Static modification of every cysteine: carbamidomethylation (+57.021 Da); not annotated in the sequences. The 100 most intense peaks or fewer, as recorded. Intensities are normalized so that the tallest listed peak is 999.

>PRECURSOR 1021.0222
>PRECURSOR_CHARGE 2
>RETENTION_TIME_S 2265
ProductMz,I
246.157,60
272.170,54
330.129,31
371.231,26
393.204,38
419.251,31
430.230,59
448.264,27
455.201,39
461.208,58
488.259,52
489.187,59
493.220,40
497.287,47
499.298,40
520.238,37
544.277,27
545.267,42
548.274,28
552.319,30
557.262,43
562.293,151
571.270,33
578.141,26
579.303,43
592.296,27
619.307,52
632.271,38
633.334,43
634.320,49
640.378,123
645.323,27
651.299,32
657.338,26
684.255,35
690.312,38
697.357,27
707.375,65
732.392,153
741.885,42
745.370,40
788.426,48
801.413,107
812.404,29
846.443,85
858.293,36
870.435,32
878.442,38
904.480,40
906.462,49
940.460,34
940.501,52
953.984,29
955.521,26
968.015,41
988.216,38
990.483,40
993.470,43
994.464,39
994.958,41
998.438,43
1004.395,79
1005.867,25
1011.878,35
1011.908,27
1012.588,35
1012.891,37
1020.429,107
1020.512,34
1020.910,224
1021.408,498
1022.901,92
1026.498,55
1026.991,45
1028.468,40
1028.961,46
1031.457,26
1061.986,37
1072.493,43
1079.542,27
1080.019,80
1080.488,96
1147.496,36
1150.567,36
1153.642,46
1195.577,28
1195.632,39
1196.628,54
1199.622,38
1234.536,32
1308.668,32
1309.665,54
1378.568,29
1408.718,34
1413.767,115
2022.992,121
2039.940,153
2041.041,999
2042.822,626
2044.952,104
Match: YLGDLAVNPSGTGLGQ[Deamidated]PGAPR
Probability correct: 0.45
Observed mass: 2040.030 Da
Assignments:
272.170 → y2
497.287 → y5
1195.632 → y13
1309.665 → y14
1408.718 → y15
562.293 → b5
633.334 → b6
732.392 → b7
846.443 → b8
788.426 → y17-NH3^2+
544.277 → b5-H2O
2041.041 → parent
1196.628 → y13 iso1

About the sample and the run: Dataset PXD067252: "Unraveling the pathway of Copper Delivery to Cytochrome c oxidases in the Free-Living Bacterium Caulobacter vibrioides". The sample is from Caulobacter vibrioides NA1000. Sample conditions: strain: NA1000; material: whole cells. Protein cleavage by trypsin. The data come from timsTOF Pro.